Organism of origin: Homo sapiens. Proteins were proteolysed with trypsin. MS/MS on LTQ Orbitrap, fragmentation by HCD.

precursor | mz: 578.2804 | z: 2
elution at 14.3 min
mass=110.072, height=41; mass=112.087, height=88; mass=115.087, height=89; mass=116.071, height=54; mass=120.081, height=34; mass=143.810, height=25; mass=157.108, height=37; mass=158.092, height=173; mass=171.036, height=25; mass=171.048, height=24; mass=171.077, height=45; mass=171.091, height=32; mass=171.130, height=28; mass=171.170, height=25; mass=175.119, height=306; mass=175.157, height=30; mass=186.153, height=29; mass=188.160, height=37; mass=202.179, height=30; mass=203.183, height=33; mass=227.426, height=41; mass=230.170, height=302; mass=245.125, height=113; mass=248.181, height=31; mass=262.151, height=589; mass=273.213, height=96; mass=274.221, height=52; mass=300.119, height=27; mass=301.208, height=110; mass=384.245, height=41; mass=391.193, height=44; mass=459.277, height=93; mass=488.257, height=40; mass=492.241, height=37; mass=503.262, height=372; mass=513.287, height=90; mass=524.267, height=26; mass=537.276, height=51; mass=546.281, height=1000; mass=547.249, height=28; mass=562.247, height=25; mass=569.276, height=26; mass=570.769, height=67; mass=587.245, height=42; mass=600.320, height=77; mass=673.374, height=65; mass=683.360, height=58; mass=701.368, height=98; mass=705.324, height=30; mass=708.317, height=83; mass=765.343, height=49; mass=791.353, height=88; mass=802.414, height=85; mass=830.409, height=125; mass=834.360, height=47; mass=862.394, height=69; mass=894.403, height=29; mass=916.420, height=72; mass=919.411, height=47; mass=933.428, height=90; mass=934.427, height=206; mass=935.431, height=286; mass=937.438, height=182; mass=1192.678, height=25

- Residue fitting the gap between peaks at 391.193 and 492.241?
  The distance between the peaks is 101.048, which fits the residue mass of threonine (T), 101.048.

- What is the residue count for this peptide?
  8 amino acid residues.

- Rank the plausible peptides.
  {"[+229.1629]-AM[+15.9949]ESTESR": "99%"}

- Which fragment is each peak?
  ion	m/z
y1	175.12
y2	262.15
y3	391.19
y4	492.24
y6	708.32
b1	301.21
b6	894.40
y1-18	157.11
y1-17	158.09
y2-17	245.13
y5-17	562.25
y7-64	791.35
b2-64	384.25
b3-64	513.29
b4-64	600.32
b5-64	701.37
b6-64	830.41
a1	273.21
precursor-64^2	546.28
precursor-18^2	569.28
Imm-R-17	112.09
whole tag	230.17

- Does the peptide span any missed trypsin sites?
  No site was missed.

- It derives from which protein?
  Double-stranded RNA-specific adenosine deaminase (ADAR, P55265), residues 980 to 987.